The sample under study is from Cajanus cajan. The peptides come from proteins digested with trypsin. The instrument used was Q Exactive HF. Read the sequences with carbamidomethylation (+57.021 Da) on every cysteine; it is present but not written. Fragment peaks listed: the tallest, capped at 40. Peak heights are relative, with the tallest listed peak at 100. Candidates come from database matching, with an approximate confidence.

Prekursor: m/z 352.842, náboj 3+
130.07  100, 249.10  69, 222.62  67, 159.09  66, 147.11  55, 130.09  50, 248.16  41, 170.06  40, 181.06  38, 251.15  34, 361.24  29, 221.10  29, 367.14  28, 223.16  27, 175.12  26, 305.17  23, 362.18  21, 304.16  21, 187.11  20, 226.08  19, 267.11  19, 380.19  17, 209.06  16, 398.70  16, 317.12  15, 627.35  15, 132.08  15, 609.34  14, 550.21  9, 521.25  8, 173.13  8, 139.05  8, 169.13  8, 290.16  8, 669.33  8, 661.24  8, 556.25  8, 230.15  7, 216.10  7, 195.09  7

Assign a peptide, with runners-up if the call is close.
* ENWEHLTK [very strong]

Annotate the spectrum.
147.11 y1, 248.16 y2, 361.24 y3, 627.35 y5, 130.09 y1-NH3, 230.15 y2-H2O, 609.34 y5-H2O, 305.17 y5-H2O²⁺, 398.70 y6-NH3²⁺, 226.08 b2-H2O, 216.10 a2, 362.18 int. EHL-H2O, 380.19 int. EHL, 159.09 imm W